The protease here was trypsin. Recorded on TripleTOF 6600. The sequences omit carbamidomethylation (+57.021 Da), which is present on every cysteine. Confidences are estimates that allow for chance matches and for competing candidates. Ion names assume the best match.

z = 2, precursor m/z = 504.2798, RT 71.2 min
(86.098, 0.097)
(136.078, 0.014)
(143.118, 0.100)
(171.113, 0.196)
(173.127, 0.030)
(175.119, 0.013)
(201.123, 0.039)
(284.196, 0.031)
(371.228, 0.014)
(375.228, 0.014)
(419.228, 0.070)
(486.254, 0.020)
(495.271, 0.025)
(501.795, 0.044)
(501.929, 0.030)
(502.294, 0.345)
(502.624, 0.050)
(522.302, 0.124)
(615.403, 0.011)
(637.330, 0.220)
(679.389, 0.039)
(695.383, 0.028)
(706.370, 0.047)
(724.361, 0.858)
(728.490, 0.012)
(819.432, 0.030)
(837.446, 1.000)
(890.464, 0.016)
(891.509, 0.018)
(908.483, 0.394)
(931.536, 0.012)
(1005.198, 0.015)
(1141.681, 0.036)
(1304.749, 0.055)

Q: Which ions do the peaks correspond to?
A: 175.119 (y1 +R), 522.302 (y4 +FSI), 637.330 (y5 +D), 724.361 (y6 +S), 837.446 (y7 +L), 419.228 (y7^2), 908.483 (y8 +A), 171.113 (b2 +VA), 284.196 (b3 +L), 371.228 (b4 +S), 486.254 (b5 +D), 819.432 (y7-H2O), 890.464 (y8-H2O), 143.118 (a2), 495.271 (precursor-H2O^2), 173.127 (LS-CO internal), 201.123 (LS internal), 86.098 (L/I immonium)

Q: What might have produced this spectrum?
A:
#1 VALSDFSIR, 0.99

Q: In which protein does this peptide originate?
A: Protein hcp1 (hcp1, A0A5E7VUQ5), residues 53 to 61 (shared; other genes: 1).

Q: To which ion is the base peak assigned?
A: mz=837.446; ion=y7; description=the last 7 residues (LSDFSIR), charge 1+

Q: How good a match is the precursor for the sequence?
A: Calculated m/z: 504.2796; error: +0.3 ppm.